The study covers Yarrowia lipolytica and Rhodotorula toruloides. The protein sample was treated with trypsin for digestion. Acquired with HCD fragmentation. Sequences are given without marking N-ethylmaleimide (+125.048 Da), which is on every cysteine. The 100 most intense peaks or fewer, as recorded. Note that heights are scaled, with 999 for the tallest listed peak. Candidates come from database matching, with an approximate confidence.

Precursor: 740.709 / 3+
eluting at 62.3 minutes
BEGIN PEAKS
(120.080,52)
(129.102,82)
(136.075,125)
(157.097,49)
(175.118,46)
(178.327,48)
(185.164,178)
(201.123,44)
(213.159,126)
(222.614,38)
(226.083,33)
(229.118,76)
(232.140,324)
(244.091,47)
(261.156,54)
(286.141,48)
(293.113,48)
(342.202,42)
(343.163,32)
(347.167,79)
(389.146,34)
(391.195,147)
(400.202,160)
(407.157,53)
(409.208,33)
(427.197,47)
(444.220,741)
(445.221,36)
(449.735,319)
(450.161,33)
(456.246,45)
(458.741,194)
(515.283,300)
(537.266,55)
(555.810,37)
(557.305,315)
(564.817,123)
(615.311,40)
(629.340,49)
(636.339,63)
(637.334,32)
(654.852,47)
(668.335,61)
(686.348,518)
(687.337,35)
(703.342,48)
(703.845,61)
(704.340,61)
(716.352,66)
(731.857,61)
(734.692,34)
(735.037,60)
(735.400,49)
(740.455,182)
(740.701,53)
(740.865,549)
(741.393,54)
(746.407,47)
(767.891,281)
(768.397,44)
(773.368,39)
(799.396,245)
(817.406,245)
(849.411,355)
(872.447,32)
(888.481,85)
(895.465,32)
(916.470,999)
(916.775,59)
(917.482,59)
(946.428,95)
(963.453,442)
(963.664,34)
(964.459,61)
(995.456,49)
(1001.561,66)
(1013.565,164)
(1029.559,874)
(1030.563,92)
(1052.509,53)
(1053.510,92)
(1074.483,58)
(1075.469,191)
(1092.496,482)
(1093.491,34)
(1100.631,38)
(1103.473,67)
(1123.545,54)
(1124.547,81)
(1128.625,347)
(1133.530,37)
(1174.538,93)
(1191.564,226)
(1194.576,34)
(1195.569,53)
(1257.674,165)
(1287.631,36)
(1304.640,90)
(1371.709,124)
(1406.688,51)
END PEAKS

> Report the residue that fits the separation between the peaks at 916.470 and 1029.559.
That is a gap of 113.089, so it matches leucine or isoleucine (L/I) (residue mass 113.084).

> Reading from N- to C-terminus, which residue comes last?
R = arginine.

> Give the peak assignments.
- imm Y, 136.08
- y1, 175.12
- internal VL-28, 185.16
- internal LS, 201.12
- internal VL, 213.16
- y4^2+, 222.61
- internal EN-18, 226.08
- internal VE, 229.12
- y2, 232.14
- internal EN, 244.09
- internal YE, 293.11
- internal LVE, 342.20
- internal VEN, 343.16
- y3, 347.17
- internal ENY-18, 389.15
- b7-18^2+, 400.20
- internal ENY, 407.16
- b7^2+, 409.21
- y4-17, 427.20
- y4, 444.22
- y4 isotope, 445.22
- b8-18^2+, 449.74
- internal LVEN, 456.25
- b8^2+, 458.74
- b9^2+, 515.28
- b10-18^2+, 555.81
- y5, 557.31
- b10^2+, 564.82
- b5, 615.31
- b11^2+, 629.34
- y6-18, 668.34
- y6, 686.35
- b6, 716.35
- parent-17^3+, 735.04
- b13^2+, 767.89
- b13^2+ isotope, 768.40
- b7-18, 799.40
- b7, 817.41
- y7, 849.41
- a8, 888.48
- b8, 916.47
- y8-17, 946.43
- y8, 963.45
- y8 isotope, 964.46
- a9, 1001.56
- b9, 1029.56
- b9 isotope, 1030.56
- y9-18, 1074.48
- y9-17, 1075.47
- y9, 1092.50
- y9 isotope, 1093.49
- a10, 1100.63
- b10, 1128.63
- y10-17, 1174.54
- y10, 1191.56
- b11, 1257.67
- y11-17, 1287.63
- y11, 1304.64
- b12, 1371.71

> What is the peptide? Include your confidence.
RLSEETTVLVENYELPDGR, probability 99%